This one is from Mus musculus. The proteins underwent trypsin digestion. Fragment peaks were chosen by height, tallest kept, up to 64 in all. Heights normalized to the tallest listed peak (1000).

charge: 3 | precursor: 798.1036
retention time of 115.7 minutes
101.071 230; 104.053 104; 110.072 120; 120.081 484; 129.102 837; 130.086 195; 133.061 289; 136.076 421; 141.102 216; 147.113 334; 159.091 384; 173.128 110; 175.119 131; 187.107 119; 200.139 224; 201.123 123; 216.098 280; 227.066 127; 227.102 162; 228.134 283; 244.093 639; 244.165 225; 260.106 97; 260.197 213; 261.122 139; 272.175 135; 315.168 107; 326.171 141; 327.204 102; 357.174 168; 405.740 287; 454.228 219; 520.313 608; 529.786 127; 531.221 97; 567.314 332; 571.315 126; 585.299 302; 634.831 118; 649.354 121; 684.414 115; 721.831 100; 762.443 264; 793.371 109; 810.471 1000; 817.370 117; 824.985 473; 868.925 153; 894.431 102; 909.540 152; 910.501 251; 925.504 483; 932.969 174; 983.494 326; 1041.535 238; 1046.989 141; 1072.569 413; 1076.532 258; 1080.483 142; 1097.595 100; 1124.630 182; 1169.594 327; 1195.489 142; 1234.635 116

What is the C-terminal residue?
K, lysine.

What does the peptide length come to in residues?
It has 21 residues.

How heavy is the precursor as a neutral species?
2391.289 Da; that is (m/z − 1.00728) times 3.

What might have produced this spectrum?
1) VSDIRLPEMQVSQVPEVQLPK	99%

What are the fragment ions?
- 101.071: imm. Q
- 104.053: imm. M
- 129.102: y1-H2O
- 130.086: y1-NH3
- 147.113: y1
- 187.107: b2
- 244.165: y2
- 315.168: int QVS
- 326.171: int VPE
- 357.174: int EVQ
- 405.740: y7^2+
- 454.228: int QVPE
- 567.314: int PEVQL
- 571.315: b5
- 585.299: b10^2+
- 634.831: b11^2+
- 810.471: y7
- 909.540: y8
- 910.501: b8
- 1041.535: b9
- 1124.630: y10
- 1169.594: b10
Probably mixed in: DQWTKYEEDKFYLEPYLK (3+), giving b2 244.093, y2 260.197, y4 520.313, b4 531.221, y5 649.354, y6 762.443, y7 925.504, y8 1072.569, b9 1195.489